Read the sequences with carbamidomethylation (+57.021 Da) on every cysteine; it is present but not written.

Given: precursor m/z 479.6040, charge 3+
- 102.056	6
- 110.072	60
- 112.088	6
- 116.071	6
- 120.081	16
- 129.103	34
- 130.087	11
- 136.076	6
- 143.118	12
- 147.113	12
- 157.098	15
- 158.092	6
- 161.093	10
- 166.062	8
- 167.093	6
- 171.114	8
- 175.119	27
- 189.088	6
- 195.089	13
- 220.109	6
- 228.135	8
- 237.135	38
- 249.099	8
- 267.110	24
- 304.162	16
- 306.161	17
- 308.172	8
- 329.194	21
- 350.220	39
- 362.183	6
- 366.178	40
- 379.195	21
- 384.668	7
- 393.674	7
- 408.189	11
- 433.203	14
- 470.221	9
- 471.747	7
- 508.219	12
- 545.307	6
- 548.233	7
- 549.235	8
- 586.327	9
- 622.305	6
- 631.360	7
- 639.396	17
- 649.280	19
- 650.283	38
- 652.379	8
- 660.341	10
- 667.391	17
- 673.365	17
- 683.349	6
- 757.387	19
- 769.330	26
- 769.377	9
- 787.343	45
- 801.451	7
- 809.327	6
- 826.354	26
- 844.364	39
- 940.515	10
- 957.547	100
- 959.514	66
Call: IARPGTAPSGTVPGR
Estimated probability: 90%
Molecular formula: C61H105N21O19
Calculated mass: 1435.7896 Da
Explained intensity: 11%
Bond coverage: 5 of 14
Source protein: PRC-barrel domain protein (SRIMR7_11620, A0ABY3YY85)
Location: 104-118
Protein's organism: Streptomyces rimosus
Observed mass: 1435.790 Da
Specificity: one end was not made by the enzyme
Interpreted peaks: 112.088: imm(R-NH3) | 158.092: y1-NH3 | 175.119: y1 | 329.194: y3 | 586.327: y6 | 639.396: a7 | 667.391: b7 | 673.365: y7

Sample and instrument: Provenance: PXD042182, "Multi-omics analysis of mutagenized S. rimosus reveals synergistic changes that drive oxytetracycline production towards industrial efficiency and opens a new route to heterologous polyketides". Sample from Streptomyces rimosus subsp. rimosus. Sample conditions: material: cells. The protease used was trypsin. These spectra were measured on Q Exactive HF. Charge deconvolution was applied to those fragments whose charge was readable.